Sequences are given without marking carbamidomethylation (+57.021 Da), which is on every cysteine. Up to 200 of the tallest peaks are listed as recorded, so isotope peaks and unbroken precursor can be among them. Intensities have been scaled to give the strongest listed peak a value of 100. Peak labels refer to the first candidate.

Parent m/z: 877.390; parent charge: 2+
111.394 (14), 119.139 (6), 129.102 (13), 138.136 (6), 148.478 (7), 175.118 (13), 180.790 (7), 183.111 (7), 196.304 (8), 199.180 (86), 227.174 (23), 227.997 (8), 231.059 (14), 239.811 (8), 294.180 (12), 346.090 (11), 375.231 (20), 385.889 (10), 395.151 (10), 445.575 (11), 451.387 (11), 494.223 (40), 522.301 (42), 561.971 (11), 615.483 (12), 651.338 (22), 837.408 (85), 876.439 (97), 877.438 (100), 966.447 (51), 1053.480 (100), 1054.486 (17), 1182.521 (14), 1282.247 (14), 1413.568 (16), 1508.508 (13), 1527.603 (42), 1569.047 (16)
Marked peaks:
175.118,y1
375.231,y3
522.301,y4
651.338,y5
837.408,y7
966.447,y8
1053.480,y9
1182.521,y10
1527.603,y13
227.174,b2
199.180,a2
231.059,internal DD
1054.486,y9 isotope
Ranked matches:
- LLDDDESEGEEFTVR (prob. 99%)
Modified residues: none | Molecular formula: C73H112N18O32 | Intensity explained: 53% | Bond coverage: 9 of 14 | Protein match: Recombining binding protein suppressor of hairless (RBPJ, Q06330) | Taxon: Homo sapiens | Stretches of unproven order: G9-E10, T13-V14

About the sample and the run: The origin of the sample is Homo sapiens. Fragmentation type: HCD.